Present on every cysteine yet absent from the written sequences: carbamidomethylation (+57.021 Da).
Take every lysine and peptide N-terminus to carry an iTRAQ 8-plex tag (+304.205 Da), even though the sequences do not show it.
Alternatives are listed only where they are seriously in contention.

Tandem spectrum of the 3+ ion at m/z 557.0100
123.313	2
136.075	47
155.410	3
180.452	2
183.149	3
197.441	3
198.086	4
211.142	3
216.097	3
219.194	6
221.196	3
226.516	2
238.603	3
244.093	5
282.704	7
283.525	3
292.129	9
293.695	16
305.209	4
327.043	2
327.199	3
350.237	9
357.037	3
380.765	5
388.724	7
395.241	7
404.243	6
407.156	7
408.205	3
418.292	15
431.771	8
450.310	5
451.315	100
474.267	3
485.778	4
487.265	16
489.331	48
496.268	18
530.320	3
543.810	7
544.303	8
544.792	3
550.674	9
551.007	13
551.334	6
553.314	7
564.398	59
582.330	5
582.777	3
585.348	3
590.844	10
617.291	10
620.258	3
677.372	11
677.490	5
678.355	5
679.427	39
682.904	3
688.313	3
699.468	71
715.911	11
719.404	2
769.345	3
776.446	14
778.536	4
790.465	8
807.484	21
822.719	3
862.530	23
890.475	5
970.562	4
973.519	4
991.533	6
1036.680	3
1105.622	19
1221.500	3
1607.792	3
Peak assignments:
y1 +K: 451.315
y2 +I: 564.398
y2(2+): 282.704
y3 +D: 679.427
y4 +Q: 807.484
y4(2+): 404.243
y5(2+) +Y: 485.778
y7(2+) +PL: 590.844
b1 +L: 418.292
b2 +A: 489.331
b4 +PL: 699.468
b5 +Y: 862.530
b7 +QD: 1105.622
y4-NH3: 790.465
y4-H2O(2+): 395.241
y7-NH3(2+): 582.330
precursor-H2O(3+): 551.007
precursor-NH3(3+): 551.334
int PL-CO: 183.149
int PL: 211.142
int QD-CO: 216.097
int QD: 244.093
int YQ: 292.129
int YQD: 407.156
int PLYQD: 617.291
Y immonium: 136.075
whole tag: 305.209
Best candidate: LAPLYQDIK, probability 99%
Molecular formula: C64[13C]14H129N17[15N]2O20
Monoisotopic mass: 1668.0072 Da
Matched intensity: 68%
Source protein: HIG1 domain-containing protein (PTTT1_LOCUS32007, A0A8J9X5K0)
Position in protein: 64-72
Protein's organism: Phaeodactylum tricornutum
Neutral mass: 1668.008 Da
Residues the ladder does not order: P3-L4

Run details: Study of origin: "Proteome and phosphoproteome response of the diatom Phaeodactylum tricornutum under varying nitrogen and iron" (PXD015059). Sample from Phaeodactylum tricornutum. The sample: material: cells. Peptides were produced with trypsin as the protease. MS instrument: LTQ Orbitrap Velos.